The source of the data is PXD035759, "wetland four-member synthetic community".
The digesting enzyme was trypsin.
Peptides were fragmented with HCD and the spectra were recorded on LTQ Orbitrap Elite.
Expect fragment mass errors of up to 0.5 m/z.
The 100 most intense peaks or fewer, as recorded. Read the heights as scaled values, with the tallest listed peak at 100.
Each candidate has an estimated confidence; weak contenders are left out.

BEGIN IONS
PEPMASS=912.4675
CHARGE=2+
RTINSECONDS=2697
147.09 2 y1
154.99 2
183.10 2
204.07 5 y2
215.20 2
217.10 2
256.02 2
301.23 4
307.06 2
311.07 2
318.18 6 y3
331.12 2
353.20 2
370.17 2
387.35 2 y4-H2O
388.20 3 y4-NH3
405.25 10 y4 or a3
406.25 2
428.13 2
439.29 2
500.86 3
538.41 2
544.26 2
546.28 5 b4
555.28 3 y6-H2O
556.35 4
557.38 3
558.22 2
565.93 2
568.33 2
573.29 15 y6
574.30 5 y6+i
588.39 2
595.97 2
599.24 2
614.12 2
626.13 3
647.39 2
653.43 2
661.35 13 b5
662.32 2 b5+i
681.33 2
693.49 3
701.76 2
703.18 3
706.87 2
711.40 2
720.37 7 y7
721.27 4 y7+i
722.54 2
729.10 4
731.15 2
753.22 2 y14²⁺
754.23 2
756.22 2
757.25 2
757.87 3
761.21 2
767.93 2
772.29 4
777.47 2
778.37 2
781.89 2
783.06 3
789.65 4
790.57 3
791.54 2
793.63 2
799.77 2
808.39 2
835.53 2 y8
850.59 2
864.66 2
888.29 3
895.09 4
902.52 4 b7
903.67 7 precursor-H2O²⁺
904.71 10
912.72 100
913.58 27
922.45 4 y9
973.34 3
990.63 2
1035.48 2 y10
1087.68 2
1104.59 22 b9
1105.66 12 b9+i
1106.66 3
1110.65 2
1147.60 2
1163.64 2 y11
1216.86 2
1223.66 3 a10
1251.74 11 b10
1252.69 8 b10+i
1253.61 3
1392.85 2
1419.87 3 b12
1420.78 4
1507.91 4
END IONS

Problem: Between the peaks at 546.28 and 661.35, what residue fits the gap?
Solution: Observed 115.07, residue mass 115.03, matched to aspartate (D).

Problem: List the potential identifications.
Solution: RYLLDQISDFPASNGK
Est. probability: 99%

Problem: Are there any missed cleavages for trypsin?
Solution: 1 skipped, after R1.

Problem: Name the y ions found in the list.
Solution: y1, y2, y3, y6, y7, y8, y9, y10, y11 and y14.

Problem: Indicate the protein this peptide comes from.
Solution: Alpha-galactosidase (Ccel_1597, B8I2F6, Ruminiclostridium cellulolyticum), residues 423 to 438.

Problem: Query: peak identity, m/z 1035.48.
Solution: The identity of the m/z 1035.48 peak is y10: the last 10 residues (ISDFPASNGK), charge 1+.